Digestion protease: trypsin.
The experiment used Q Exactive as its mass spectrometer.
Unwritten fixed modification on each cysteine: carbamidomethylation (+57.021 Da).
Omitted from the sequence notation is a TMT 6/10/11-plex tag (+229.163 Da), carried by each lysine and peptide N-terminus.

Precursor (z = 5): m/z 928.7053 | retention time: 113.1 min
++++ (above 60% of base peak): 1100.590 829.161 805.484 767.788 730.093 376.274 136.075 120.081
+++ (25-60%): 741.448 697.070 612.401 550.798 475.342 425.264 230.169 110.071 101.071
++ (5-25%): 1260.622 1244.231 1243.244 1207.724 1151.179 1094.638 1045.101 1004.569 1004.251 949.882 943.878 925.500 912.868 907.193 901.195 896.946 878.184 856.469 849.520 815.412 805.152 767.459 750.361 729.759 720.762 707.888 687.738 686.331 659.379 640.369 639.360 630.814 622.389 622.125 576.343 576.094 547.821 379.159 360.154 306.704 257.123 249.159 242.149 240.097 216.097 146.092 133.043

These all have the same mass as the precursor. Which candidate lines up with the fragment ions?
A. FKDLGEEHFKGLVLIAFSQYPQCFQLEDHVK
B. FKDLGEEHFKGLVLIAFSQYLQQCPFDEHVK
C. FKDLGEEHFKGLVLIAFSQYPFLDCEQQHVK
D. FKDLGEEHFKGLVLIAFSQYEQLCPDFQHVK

Option B.

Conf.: fairly confident
Assignments: 101.071 -> immonium Q | 110.071 -> immonium H | 120.081 -> immonium F | 133.043 -> immonium C(cam) | 136.075 -> immonium Y | 216.097 -> internal-SQ | 230.169 -> cleaved tag | 242.149 -> internal-LQ | 257.123 -> internal-QQ | 306.704 -> y3++ | 360.154 -> internal-PFD | 376.274 -> y1 | 379.159 -> internal-SQY | 425.264 -> b3++ | 475.342 -> y2 | 550.798 -> y7++ | 612.401 -> y3 | 630.814 -> y8++ | 639.360 -> b7++ | 640.369 -> b10+++ | 659.379 -> b11+++ | 686.331 -> y9-NH3++ | 697.070 -> b12+++ | 707.888 -> b8++ | 730.093 -> b13+++ | 741.448 -> y4 | 750.361 -> y10-NH3++ | 767.788 -> b14+++ | 805.484 -> b15+++ | 815.412 -> y11++ | 829.161 -> b16+++ | 849.520 -> b3 | 856.469 -> y5 | 878.184 -> b17+++ | 896.946 -> y12++ | 907.193 -> b18+++ | 949.882 -> b19+++ | 1045.101 -> b12++ | 1094.638 -> b13++ | 1100.590 -> y7 | 1151.179 -> b14++ | 1207.724 -> b15++ | 1243.244 -> b16++ | 1260.622 -> y8